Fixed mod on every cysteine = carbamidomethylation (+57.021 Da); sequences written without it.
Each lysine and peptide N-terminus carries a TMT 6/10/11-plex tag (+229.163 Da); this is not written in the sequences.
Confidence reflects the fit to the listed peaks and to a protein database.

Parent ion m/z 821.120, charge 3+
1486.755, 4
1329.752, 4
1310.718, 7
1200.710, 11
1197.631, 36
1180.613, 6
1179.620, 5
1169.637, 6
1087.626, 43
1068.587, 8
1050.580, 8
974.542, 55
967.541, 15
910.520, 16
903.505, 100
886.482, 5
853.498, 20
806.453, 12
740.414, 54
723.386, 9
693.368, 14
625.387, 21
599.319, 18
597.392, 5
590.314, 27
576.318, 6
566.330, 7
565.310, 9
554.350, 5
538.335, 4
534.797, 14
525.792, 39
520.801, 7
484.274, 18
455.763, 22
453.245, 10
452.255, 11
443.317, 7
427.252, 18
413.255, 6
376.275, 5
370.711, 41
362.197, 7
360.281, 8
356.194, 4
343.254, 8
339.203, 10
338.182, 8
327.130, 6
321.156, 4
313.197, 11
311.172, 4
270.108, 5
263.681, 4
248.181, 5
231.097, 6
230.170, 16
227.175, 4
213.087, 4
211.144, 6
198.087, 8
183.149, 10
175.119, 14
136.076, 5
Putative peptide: LM(+15.99)QADLGGTEILAPLQNIYR, highly likely, 90%
Modified residues: oxidation on M2
Molecular formula: C106[13C]4H182N27[15N]O33S
Theoretical neutral mass: 2460.3249 Da
Matched intensity: 62%
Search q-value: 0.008
Taxon: Homo sapiens
Observed mass: 2460.338 Da
Residues whose order the peaks leave open: M2-T9, N17-I18
Ions assigned:
- y7+, 903.505
- y8+, 974.542
- b5-CH4SO+, 740.414
- y9+, 1087.626
- b10-CH4SO+, 1197.631
- b4-CH4SO+, 625.387
- b6-CH4SO+, 853.498
- internal EILA, 427.252
- whole tag, 230.170
- b7-CH4SO+, 910.520
- b8-CH4SO+, 967.541
- y5+, 693.368
- y1+, 175.119
- y6+, 806.453
- y7++, 452.255
- y10+, 1200.710
- internal PLQ, 339.203
- internal PLQN, 453.245
- y4+, 565.310
- b1+, 343.254
- b9-CH4SO+, 1068.587
- y2+, 338.182
- b11-CH4SO+, 1310.718
- internal PLQNI, 566.330
- b3-CH4SO+, 554.350
- immonium Y, 136.076
- y7-NH3+, 886.482
- y11+, 1329.752
- internal LQN, 356.194
- y2-NH3+, 321.156

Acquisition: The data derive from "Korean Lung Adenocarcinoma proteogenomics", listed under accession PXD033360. Species sampled: Homo sapiens. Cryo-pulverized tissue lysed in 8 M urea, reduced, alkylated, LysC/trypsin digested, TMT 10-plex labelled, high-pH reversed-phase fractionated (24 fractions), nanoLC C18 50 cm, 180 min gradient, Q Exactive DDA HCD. The sample: material: lung tissue; clinical group: never-smoker lung adenocarcinoma without EGFR or ALK alteration; extract: tryptic peptides, high-pH reversed-phase fraction, global proteome; fraction: 10. Digestion protease: trypsin. Instrument: Q Exactive (fragmentation by HCD).